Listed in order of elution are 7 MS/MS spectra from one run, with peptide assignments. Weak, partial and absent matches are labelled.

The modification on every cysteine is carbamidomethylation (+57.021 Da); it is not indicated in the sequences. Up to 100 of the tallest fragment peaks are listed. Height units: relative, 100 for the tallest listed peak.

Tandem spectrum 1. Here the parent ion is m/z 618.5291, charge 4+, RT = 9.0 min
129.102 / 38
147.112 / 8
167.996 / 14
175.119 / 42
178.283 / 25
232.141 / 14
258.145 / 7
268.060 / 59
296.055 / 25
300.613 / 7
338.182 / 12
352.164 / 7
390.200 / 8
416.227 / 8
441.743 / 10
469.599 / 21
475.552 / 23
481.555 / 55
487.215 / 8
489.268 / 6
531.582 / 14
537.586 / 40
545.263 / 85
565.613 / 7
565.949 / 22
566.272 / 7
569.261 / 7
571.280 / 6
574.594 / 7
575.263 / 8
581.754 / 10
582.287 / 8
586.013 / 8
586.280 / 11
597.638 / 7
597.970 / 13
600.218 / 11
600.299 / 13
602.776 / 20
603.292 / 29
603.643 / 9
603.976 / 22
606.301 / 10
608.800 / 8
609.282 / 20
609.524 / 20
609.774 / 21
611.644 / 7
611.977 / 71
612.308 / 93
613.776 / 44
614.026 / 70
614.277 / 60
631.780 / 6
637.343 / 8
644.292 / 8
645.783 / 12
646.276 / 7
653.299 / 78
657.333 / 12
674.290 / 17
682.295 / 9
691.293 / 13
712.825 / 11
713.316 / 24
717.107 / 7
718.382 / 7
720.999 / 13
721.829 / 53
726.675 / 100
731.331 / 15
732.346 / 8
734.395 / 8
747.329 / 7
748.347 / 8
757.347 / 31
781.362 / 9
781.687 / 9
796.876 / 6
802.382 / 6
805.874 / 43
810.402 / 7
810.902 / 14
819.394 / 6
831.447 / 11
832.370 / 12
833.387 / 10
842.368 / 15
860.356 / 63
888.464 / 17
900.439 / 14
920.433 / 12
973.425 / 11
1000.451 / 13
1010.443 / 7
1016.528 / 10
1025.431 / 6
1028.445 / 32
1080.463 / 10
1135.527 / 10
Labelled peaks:
y1+ +R 175.119
y9++ 545.263
y10++ +D 602.776
y11++ +T 653.299
y12++ +H 721.829
y12+++ 481.555
y13++ +A 757.347
y14++ +P 805.874
y14+++ 537.586
y20++++ 586.013
b7+ 860.356
b9+ +PA 1028.445
b12++ +HTD 691.293
y11-H2O++ 644.292
y12-H2O++ 712.825
y13-H2O++ 748.347
y14-H2O++ 796.876
b5-H2O+ 600.218
b5-H2O++ 300.613
b9-H2O+ 1010.443
b12-H2O++ 682.295
a9+ 1000.451
precursor-H2O++++ 613.776
precursor-NH3++++ 614.026
precursor-NH3++++ M+1 614.277
Proposed sequence: ECGRDLEPAHTDSRDQSFGHR picked at isotope +1 [probable]

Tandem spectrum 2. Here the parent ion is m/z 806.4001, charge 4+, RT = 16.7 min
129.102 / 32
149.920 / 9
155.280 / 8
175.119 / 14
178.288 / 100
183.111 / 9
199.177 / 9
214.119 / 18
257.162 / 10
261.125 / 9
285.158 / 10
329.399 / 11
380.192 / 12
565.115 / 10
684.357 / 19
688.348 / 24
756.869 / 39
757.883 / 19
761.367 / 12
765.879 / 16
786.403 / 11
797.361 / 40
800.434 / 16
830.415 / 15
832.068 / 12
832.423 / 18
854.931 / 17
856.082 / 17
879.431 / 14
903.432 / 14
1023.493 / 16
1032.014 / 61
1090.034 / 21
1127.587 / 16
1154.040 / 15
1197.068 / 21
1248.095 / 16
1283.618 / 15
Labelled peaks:
y1+ +R 175.119
y8+ 830.415
y14++ 786.403
y15++ +H 854.931
y18++ +PEQ 1032.014
y18+++ 688.348
y21++ +SQD 1197.068
y22+++ +T 832.068
y24+++ +AA 879.431
y18-NH3++ 1023.493
b2-H2O+ 183.111
AAA internal 214.119
AAAA internal 285.158
Proposed sequence: VTTAAAAAATSQDPEQHLTELREPASGTNQR picked at isotope +1 [probable]; alternatively VTTAAAAAATSQ(+0.98)DPEQHLTELREPASGTNQR [unlikely]
The extra dalton could be deamidation or an isotope peak.

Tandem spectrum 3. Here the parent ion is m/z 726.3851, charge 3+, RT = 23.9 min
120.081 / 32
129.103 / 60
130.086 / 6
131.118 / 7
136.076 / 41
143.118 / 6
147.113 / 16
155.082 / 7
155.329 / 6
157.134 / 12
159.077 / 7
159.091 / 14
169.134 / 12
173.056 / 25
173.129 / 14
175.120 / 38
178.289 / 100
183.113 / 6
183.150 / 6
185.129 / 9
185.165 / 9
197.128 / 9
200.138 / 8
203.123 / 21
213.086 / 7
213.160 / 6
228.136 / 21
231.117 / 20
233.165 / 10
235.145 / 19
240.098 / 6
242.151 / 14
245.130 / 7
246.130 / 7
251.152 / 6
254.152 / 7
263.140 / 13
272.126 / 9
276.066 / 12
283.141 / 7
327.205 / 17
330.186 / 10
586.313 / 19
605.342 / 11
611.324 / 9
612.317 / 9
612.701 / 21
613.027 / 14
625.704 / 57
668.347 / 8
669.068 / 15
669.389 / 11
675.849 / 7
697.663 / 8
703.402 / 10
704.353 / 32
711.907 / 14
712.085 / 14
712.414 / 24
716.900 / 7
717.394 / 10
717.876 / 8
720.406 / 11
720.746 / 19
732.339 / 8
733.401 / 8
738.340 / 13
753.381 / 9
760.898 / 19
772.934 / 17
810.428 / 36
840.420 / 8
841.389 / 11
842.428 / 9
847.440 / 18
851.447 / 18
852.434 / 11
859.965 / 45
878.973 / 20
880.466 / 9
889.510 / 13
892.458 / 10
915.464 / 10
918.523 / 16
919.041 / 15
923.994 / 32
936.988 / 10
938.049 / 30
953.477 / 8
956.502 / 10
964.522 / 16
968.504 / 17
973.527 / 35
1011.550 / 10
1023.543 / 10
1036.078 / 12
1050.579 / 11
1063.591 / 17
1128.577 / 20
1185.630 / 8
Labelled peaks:
y1+ +R 175.120
y11++ 611.324
y12++ +E 675.849
y13++ +G 704.353
y14++ +I 760.898
y15++ +V 810.428
y16++ +V 859.965
y17++ +Q 923.994
y18++ +V 973.527
b2+ +MV 231.117
b3+ +V 330.186
y16-NH3++ 851.447
y17-NH3++ 915.464
y18-H2O++ 964.522
a2+ 203.123
VVQ internal 327.205
imm F 120.081
Proposed sequence: MVVQVVIGEQRGEGVFMAAR picked at isotope +1 [probable]

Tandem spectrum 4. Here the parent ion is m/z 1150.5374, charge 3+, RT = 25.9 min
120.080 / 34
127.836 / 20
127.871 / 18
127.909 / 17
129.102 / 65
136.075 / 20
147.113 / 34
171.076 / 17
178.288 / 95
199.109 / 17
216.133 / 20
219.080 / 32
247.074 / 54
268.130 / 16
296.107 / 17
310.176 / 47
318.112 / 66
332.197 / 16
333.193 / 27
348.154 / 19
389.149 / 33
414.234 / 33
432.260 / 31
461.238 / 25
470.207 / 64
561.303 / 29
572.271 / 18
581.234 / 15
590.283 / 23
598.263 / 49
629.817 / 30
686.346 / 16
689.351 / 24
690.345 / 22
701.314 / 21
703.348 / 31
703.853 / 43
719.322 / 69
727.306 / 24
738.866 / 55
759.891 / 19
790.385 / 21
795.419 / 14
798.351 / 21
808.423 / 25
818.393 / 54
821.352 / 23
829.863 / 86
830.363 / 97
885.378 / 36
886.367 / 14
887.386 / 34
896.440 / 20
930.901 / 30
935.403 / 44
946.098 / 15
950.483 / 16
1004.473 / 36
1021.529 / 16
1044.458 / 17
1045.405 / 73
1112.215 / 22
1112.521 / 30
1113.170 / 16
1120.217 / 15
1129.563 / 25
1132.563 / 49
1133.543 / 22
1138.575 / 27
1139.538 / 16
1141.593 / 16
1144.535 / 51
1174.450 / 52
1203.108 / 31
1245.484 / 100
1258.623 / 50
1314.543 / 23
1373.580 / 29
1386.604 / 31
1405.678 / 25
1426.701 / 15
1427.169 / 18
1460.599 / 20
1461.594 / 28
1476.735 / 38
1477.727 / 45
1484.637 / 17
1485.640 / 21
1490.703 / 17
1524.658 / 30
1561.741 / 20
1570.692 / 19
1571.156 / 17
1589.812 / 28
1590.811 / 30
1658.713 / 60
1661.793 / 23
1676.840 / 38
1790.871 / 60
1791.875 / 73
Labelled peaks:
y1+ +K 147.113
y2+ +Y 310.176
y3+ +C 470.207
y4+ +Q 598.263
y5+ +E 727.306
y6+ +A 798.351
y7+ +S 885.378
y8+ +C 1045.405
y9+ +E 1174.450
y10+ +A 1245.484
y11+ +K 1373.580
y12+ +S 1460.599
y14+ +PT 1658.713
y14++ 829.863
y15++ +N(+0.98) 887.386
y16++ +S 930.901
b2+ +DM 247.074
b3+ +A 318.112
b4+ +A 389.149
b8+ 935.403
b11+ +PII 1258.623
b11++ 629.817
b12+ +F 1405.678
b12++ 703.348
b13+ +A 1476.735
b13++ 738.866
b14+ +L 1589.812
b14++ 795.419
b15+ +S 1676.840
b16+ +N(+0.98) 1791.875
b16++ 896.440
b21++ 1138.575
b22++ +E 1203.108
b27++ 1490.703
b28++ +C 1570.692
y1-H2O+ 129.102
y4-NH3+ 581.234
y14-NH3++ 821.352
b21-H2O++ 1129.563
a2+ 219.080
precursor-H2O+++ 1144.535
PT internal 199.109
SK internal 216.133
IFA internal 332.197
PTSK internal 414.234
imm F 120.080
imm Y 136.075
b12++ M+1 703.853
y14++ M+1 830.363
y12+ M+1 1461.594
b13+ M+1 1477.727
b14+ M+1 1590.811
Proposed sequence: DMAAFNERPIIFALSN(+0.98)PTSKAECSAEQCYK [confident]

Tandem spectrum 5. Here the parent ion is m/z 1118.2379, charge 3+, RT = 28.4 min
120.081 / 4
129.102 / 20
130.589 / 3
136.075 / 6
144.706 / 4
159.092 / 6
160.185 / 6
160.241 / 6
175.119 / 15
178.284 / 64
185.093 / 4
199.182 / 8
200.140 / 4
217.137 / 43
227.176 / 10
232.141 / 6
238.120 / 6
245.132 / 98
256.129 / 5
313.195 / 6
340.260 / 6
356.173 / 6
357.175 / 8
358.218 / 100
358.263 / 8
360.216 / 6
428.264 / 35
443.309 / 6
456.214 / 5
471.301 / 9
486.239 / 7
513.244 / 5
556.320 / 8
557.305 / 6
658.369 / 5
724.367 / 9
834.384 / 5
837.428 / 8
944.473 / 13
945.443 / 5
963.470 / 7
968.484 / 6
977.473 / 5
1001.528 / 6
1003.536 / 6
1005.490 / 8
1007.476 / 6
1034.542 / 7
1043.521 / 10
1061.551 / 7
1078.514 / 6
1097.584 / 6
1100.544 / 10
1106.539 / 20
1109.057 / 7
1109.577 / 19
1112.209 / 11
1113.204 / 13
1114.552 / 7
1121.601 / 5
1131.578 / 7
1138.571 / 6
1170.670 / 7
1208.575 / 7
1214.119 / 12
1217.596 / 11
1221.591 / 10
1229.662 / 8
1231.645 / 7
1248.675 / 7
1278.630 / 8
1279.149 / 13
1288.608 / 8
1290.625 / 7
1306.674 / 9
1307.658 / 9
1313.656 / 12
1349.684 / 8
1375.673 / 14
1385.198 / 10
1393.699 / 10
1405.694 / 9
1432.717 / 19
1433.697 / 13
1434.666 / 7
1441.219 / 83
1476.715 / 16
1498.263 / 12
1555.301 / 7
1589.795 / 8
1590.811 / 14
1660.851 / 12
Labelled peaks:
y1+ +R 175.119
y2+ +G 232.141
y4+ +PV 428.264
y5+ +E 557.305
y8+ +CQV 944.473
y9+ +V 1043.521
y11+ +SS 1217.596
y13+ +SA 1375.673
y14+ +T 1476.715
y15+ +L 1589.795
y16+ +A 1660.851
y26++ 1313.656
y29++ +PSA 1441.219
b2+ +ML 245.132
b3+ +L 358.218
b4+ +L 471.301
y29-NH3++ 1432.717
b17-H2O++ 837.428
a2+ 217.137
a4+ 443.309
PS internal 185.093
LL-CO internal 199.182
LL internal 227.176
PSA-H2O internal 238.120
PSA internal 256.129
LLL internal 340.260
PSAAE internal 456.214
y15+ M+1 1590.811
Proposed sequence: MLLLPSAAEGQGTAITHALTSASSVCQVEPVGR picked at isotope +1 [probable]

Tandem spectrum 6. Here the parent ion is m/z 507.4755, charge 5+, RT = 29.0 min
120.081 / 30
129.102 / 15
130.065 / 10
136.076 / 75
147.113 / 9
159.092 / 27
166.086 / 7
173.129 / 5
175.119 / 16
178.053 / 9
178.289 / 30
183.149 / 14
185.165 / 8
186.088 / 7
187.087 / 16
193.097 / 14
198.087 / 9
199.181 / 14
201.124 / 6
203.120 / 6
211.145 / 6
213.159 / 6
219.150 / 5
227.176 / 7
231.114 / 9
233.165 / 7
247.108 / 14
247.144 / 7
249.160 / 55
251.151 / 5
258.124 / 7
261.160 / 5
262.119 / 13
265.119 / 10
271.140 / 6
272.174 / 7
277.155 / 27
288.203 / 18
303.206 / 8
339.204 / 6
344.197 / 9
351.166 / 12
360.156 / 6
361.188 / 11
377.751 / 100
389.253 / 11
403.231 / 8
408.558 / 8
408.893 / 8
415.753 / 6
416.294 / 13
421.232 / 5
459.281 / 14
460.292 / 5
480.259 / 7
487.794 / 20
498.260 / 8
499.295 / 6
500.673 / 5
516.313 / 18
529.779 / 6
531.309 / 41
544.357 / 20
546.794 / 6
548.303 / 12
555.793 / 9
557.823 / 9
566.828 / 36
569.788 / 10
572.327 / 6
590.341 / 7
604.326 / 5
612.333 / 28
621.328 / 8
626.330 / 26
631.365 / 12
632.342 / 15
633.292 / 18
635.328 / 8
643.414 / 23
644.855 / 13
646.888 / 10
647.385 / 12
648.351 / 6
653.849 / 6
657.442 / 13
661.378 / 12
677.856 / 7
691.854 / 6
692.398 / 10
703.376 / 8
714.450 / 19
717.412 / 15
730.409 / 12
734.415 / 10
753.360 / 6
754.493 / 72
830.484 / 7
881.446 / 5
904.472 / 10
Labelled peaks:
y1+ +R 175.119
y3+ +LK 416.294
y4+ +Q 544.357
y5+ +L 657.442
y6+ +P 754.493
y6++ 377.751
y7++ +Y 459.281
y8++ +G 487.794
y9++ +S 531.309
y10++ +A 566.828
y11++ +M 632.342
y10-H2O++ 557.823
b6-H2O+ 753.360
b7-H2O+ 881.446
b9-H2O++ 569.788
b10-H2O++ 626.330
b11-H2O++ 691.854
a2+ 265.119
PLQ internal 339.204
imm Y 136.076
imm W 159.092
Proposed sequence: EYIDHLKAWLMASGYPLQLKR picked at isotope +1 [confident]

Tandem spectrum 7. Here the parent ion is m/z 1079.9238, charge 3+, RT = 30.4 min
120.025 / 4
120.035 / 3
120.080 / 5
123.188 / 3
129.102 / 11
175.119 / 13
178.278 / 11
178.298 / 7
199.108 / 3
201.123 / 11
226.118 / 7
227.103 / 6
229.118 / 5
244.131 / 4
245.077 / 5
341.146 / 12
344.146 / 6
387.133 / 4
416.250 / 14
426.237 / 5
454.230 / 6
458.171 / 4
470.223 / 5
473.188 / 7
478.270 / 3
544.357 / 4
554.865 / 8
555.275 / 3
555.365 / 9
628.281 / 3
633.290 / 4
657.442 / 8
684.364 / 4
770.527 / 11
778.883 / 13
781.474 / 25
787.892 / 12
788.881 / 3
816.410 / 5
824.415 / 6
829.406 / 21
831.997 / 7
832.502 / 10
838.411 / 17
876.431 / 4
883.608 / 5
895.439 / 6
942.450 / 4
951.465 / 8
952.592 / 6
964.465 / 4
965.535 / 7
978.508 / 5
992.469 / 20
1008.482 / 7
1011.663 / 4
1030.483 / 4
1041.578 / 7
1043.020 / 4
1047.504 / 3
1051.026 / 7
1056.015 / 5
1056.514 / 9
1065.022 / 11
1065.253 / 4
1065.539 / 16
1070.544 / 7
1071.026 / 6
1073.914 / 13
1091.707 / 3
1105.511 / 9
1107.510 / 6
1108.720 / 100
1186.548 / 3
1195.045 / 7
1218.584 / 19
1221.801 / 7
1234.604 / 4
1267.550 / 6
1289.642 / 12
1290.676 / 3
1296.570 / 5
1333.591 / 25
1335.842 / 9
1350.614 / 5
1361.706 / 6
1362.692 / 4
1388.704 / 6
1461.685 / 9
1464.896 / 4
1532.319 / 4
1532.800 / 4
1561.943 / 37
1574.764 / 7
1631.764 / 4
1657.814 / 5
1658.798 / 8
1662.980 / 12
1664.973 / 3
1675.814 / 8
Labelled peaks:
y4+ 544.357
y5+ +L 657.442
y6+ +L 770.527
y7+ +L 883.608
y8+ +Q 1011.663
b15++ 876.431
b22++ 1290.676
y1-H2O+ 129.102
precursor-NH3+++ 1073.914
imm F 120.080
Proposed sequence: LCNYLSHHLTISPQSGNFRQLLLQRLK picked at isotope +1 [possible]

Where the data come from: Sample from Mus musculus. Experimental condition: material: chromatoid body from testis; genotype: Smg6 germ-cell conditional knockout (Ngn3-Cre); extract: DDX4 immunoprecipitation (chromatoid body isolation). Protease: trypsin. Setup: LTQ Orbitrap Elite, HCD.